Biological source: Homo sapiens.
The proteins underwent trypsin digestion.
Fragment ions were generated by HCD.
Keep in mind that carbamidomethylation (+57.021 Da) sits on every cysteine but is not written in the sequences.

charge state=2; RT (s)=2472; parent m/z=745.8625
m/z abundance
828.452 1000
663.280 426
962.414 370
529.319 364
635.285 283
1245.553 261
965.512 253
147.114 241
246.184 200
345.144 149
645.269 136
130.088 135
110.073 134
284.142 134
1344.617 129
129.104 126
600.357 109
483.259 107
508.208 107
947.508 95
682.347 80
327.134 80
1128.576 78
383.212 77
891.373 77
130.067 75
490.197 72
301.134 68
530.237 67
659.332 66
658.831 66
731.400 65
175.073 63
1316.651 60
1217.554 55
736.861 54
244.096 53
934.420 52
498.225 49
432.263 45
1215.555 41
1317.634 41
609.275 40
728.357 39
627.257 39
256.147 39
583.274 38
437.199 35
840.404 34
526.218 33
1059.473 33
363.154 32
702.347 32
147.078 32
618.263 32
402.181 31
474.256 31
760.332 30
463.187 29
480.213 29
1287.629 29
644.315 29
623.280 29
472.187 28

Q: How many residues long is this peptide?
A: Number of residues: 13.

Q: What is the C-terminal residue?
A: K = lysine.

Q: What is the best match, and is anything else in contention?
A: SSSTYHPMAPWVK
Match probability: 0.99

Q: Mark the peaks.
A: 110.07: immonium H; 129.10: y1-H2O; 130.09: y1-NH3; 147.08: a2; 147.11: y1; 175.07: b2; 244.10: b3-H2O; 246.18: y2; 256.15: int PW-CO; 284.14: int PW; 301.13: int YH; 345.14: b4-H2O; 363.15: b4; 383.21: int PWV; 402.18: int TYH; 432.26: y3; 437.20: int HPMA; 483.26: y8^2; 498.23: a5; 508.21: b5-H2O; 526.22: b5; 529.32: y4; 530.24: b10^2; 583.27: int PMAPW; 600.36: y5; 623.28: b11^2; 635.29: a6; 645.27: b6-H2O; 658.83: y11^2; 659.33: y11^2 iso1; 663.28: b6; 682.35: int PMAPWV; 702.35: y12^2; 731.40: y6; 736.86: precursor-H2O^2; 760.33: b7; 828.45: y7; 891.37: b8; 934.42: a9; 962.41: b9; 965.51: y8; 1059.47: b10; 1128.58: y9; 1217.55: a11; 1245.55: b11; 1316.65: y11; 1344.62: b12

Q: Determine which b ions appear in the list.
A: b2, b4, b5, b6, b7, b8, b9, b10, b11 and b12.

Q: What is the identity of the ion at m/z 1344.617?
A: The peak at m/z 1344.617 is the ion b12, which here means the first 12 residues (SSSTYHPMAPWV), charge 1+.

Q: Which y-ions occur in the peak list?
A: y1, y2, y3, y4, y5, y6, y7, y8, y9, y11 and y12.

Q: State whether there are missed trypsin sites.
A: None were missed.